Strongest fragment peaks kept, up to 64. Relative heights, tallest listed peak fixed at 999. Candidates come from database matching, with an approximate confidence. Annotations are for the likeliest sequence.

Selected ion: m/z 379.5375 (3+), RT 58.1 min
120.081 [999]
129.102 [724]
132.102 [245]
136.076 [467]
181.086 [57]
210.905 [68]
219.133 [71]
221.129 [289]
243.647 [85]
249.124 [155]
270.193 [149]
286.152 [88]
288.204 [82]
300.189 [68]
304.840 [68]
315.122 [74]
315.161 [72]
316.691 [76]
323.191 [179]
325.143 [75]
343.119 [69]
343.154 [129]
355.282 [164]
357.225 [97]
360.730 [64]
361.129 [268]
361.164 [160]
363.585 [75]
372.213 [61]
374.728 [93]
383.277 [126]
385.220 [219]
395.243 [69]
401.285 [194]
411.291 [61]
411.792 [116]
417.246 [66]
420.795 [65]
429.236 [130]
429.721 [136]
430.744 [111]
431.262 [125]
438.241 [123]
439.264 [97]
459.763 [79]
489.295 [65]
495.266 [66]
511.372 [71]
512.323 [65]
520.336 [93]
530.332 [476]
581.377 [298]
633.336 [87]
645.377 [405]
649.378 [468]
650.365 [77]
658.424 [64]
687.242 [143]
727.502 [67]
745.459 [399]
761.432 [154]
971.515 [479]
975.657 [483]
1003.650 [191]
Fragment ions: 132.102 [y(1)], 288.204 [y(2)], 401.285 [y(3)], 530.332 [y(4)], 658.424 [y(5)], 745.459 [y(6)], 430.744 [y(7)(2+)], 495.266 [y(8)(2+)], 270.193 [y(2)-H2O], 383.277 [y(3)-H2O], 512.323 [y(4)-H2O], 971.515 [y(8)-H2O], 249.124 [a(2)], 120.081 [immonium F]
Peptide: FEDSKELRL - 0.99
PTMs: none | Formula: C50H81N13O17 | Theoretical neutral mass: 1135.5873 Da | Cleavages seen: 8 of 8 | Order not fixed by the main ion series: none

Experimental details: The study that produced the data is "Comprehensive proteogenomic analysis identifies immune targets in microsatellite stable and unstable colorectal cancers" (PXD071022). Sample origin: Homo sapiens. Recorded for this sample: material: primary tumor tissue (colon); clinical group: colorectal adenocarcinoma; extract: HLA class I peptides (W6/32 immunoprecipitation). Which protease was used? None; the peptides were measured undigested. The data come from Orbitrap Ascend.